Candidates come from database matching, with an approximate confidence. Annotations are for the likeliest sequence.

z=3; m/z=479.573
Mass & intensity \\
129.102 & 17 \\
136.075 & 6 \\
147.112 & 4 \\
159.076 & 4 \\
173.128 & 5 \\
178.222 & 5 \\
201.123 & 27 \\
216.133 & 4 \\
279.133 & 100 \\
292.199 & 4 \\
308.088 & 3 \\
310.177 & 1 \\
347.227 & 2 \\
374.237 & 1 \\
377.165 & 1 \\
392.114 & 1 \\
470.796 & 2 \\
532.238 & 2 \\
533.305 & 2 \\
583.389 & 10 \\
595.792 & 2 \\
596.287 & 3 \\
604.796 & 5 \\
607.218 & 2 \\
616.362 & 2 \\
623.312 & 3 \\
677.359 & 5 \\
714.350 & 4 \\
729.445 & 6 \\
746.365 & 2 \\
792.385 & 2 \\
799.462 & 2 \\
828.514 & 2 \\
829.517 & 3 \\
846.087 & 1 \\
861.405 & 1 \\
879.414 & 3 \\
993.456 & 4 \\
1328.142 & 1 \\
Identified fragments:
y1-H2O 129.102
y1 147.112
a2 201.123
y3 347.227
y4 533.305
y11-H2O(2+) 595.792
y11-NH3(2+) 596.287
y11(2+) 604.796
y6 677.359
y7 792.385
y8-H2O 861.405
y8 879.414
y9 993.456
Rank 1: DLSKNSDGSWTVK (near certain, 99%)
Modifications: none
Theoretical neutral mass: 1435.6943 Da
Matched intensity: 30%
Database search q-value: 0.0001
Protein's organism: Mycolicibacterium smegmatis
Neutral mass: 1435.697 Da
Order taken from the database: D1-L2, S3-K4, G8-S9, T11-V12

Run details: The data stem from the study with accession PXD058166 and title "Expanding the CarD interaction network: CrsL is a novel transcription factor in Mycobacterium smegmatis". Sample source (organism): Mycolicibacterium smegmatis. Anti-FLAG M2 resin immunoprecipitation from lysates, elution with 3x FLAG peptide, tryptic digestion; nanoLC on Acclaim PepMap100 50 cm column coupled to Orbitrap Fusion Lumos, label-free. Recorded for this sample: material: cells; genotype: ApeB-FLAG; treatment: anhydrotetracycline induction; dose: 10 ng/mL anhydrotetracycline; time: stationary phase (24 h); medium: Middlebrook 7H9 with 0.2% glycerol and 0.05% Tween 80; extract: anti-FLAG immunoprecipitation eluate. For digestion, trypsin was used. Data were collected with HCD fragmentation on Orbitrap Fusion Lumos.